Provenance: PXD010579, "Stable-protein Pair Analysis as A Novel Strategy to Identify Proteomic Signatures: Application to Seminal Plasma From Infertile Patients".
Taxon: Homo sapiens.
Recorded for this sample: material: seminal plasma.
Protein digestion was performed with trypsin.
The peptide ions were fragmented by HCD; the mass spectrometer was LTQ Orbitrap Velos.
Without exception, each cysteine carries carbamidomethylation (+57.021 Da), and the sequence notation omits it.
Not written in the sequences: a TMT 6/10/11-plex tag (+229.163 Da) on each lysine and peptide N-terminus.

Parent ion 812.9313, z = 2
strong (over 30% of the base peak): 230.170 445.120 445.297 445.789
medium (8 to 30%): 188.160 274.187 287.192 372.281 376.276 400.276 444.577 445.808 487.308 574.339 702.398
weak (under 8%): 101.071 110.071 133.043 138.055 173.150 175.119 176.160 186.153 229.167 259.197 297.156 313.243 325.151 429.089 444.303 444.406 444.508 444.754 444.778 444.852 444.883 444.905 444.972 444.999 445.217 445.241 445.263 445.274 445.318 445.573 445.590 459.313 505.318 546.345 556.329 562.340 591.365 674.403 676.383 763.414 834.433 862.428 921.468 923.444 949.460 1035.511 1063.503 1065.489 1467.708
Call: GISDGTEYWIVR
Estimated confidence: 0.35
Alternative assignments: none
Neutral mass: 1623.848 Da
Fragment ions: y1 = 175.12, tag ion = 230.17, a1 = 259.20, y2 = 274.19, b1 = 287.19, a2 = 372.28, b2 = 400.28, a3 = 459.31, b3 = 487.31, y4-NH3 = 556.33